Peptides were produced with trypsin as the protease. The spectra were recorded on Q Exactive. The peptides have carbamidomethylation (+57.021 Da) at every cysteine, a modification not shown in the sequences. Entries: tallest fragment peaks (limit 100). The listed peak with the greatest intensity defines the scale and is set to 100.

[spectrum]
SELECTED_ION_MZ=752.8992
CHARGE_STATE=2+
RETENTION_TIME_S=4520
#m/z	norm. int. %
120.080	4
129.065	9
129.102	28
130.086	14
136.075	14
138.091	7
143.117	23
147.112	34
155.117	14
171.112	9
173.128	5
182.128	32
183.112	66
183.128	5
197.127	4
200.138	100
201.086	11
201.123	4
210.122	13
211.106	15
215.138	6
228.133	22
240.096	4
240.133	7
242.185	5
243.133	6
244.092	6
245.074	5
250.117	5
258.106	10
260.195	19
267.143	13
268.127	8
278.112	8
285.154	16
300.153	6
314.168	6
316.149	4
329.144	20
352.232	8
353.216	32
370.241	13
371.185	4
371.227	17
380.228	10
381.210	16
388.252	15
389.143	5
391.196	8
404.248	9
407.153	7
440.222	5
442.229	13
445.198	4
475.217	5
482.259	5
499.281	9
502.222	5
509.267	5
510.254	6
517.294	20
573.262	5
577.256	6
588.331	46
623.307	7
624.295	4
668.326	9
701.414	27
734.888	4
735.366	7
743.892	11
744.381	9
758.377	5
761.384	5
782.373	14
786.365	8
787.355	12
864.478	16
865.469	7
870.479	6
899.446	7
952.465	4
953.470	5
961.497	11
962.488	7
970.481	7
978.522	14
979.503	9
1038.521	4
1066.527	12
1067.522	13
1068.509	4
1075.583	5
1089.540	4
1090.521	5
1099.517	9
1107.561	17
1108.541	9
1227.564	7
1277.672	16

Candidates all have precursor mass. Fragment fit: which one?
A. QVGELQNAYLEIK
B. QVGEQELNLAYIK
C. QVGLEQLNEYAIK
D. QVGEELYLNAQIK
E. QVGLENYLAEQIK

E, which is QVGLENYLAEQIK. b and y ion matches: 6 for A, 5 for B, 7 for C, 6 for D and 12 for E.

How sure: near certain
Fragment matches: {"129.102": "y(1)-H2O", "130.086": "y(1)-NH3", "136.075": "immonium Y", "143.117": "int. GL-CO", "147.112": "y(1)", "171.112": "int. GL", "200.138": "a(2)", "201.086": "int. AE", "210.122": "b(2)-H2O", "211.106": "b(2)-NH3", "215.138": "int. LE-CO", "228.133": "b(2)", "240.096": "int. EQ-H2O", "242.185": "y(2)-H2O", "243.133": "int. LE", "244.092": "int. EN", "250.117": "int. NY-CO", "258.106": "int. EQ", "260.195": "y(2)", "267.143": "b(3)-H2O", "268.127": "b(3)-NH3", "278.112": "int. NY", "285.154": "b(3)", "300.153": "int. GLE", "314.168": "int. LAE", "329.144": "int. AEQ", "370.241": "y(3)-H2O", "371.227": "y(3)-NH3", "380.228": "b(4)-H2O", "381.210": "b(4)-NH3", "388.252": "y(3)", "389.143": "int. ENY-H2O", "391.196": "int. NYL", "407.153": "int. ENY", "442.229": "int. LAEQ", "499.281": "y(4)-H2O", "509.267": "b(5)-H2O", "510.254": "b(5)-NH3", "517.294": "y(4)", "588.331": "y(5)", "623.307": "b(6)-H2O", "624.295": "b(6)-NH3", "701.414": "y(6)", "743.892": "precursor-H2O++", "744.381": "precursor-NH3++", "787.355": "b(7)-NH3", "864.478": "y(7)", "961.497": "y(8)-NH3", "978.522": "y(8)", "1107.561": "y(9)", "1277.672": "y(11)"}
Likely co-fragmented peptide: RGPELDNIGNLLTVDEIKEK (3+, m/z 751.74): y(3) 404.248, b(4) 440.222, b(7) 782.373, b(10) 1066.527